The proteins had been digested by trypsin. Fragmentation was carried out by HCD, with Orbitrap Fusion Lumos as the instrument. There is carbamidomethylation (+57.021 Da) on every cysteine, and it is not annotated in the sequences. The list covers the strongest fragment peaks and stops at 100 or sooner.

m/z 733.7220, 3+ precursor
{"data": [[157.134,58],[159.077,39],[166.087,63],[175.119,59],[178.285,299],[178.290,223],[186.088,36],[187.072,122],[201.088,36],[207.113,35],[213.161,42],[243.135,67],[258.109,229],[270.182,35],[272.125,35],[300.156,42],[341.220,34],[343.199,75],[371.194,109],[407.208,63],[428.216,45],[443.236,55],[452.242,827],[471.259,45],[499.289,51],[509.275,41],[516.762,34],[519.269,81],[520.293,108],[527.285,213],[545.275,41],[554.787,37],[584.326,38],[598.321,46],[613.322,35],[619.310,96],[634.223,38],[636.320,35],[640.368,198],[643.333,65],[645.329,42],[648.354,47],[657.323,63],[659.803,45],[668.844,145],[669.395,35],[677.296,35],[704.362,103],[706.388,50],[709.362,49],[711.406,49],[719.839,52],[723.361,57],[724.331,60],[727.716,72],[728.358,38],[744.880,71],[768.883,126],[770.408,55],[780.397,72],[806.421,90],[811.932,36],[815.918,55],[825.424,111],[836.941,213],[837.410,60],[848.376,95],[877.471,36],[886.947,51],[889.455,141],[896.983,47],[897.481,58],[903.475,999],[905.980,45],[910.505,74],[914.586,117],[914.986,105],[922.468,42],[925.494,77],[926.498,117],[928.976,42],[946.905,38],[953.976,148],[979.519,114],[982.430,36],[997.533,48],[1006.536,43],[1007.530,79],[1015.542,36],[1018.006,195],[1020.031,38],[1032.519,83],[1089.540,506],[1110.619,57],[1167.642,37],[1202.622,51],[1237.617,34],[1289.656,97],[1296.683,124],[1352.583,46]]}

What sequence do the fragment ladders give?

Precursor m/z 733.7220, charge 3+, neutral mass 2198.144 Da.

y-ion ladder, read starting at the C-terminus, from H2O plus a proton (19.018):
y1 175.119: +156.101 = R
y3 407.208: +232.089 = a gap that could be M + T
y4 520.293: +113.085 = L/I
y5 648.354: +128.061 = Q
y7 806.421: +158.067 = a gap that could be A + S, or G + T
y8 903.475: +97.054 = P
y9 1032.519: +129.044 = E
y10 1089.540: +57.021 = G
y11 1202.622: +113.082 = L/I
y12 1289.656: +87.034 = S
From the last y ion to the intact peptide (MH+): 909.50 = a gap (residues unknown)

b ions in order from the N-terminus, measured from a proton (1.007):
b ion 187.072: +186.065 = a gap that could be W, or A + D, or E + G
b ion 258.109: +71.037 = A
b ion 371.194: +113.085 = L/I
b ion 428.216: +57.022 = G
b ion 527.285: +99.069 = V
b ion 640.368: +113.083 = L/I
b ion 711.406: +71.038 = A
b ion 910.505: +199.099 = a gap that could be A + Q
b ion 997.533: +87.028 = S
b ion 1110.619: +113.086 = L/I
b ion 1167.642: +57.023 = G
b ion 1296.683: +129.041 = E

These steps get as far as [gap 186.065]ALGVLA[gap 199.099]SLGEP[gap 158.067]QL[gap 232.089]R, leaving the gaps open. Leu and Ile weigh the same, so both are written L.

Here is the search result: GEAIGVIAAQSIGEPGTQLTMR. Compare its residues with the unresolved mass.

- GE: calculated 186.064, observed 186.065
- AQ: calculated 199.096, observed 199.099
- GT: calculated 158.069, observed 158.067
- TM: calculated 232.088, observed 232.089
Calculated mass 2198.137 Da; observed 2198.144 Da.

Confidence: very high
Marked peaks:
159.077 → a(2)
175.119 → y(1)
187.072 → b(2)
201.088 → int(EA)
213.161 → int(VI)
258.109 → b(3)
270.182 → int(IGV)
300.156 → int(IGE)
341.220 → int(AIGV)
343.199 → a(4)
371.194 → b(4)
407.208 → y(3)
428.216 → b(5)
443.236 → y(8)-H2O++
452.242 → y(8)++
499.289 → a(6)
509.275 → b(6)-H2O
516.762 → y(9)++
520.293 → y(4)
527.285 → b(6)
545.275 → y(10)++
598.321 → int(PGTQLT)
636.320 → y(12)-H2O++
640.368 → b(7)
645.329 → y(12)++
648.354 → y(5)
709.362 → y(13)++
711.406 → b(8)
727.716 → precursor-H2O+++
744.880 → y(14)++
780.397 → y(15)++
806.421 → y(7)
836.941 → y(16)++
877.471 → y(17)-H2O++
903.475 → y(8)
905.980 → y(18)-H2O++
910.505 → b(10)
914.986 → y(18)++
979.519 → b(11)-H2O
997.533 → b(11)
1032.519 → y(9)
1089.540 → y(10)
1110.619 → b(12)
1167.642 → b(13)
1202.622 → y(11)
1289.656 → y(12)
1296.683 → b(14)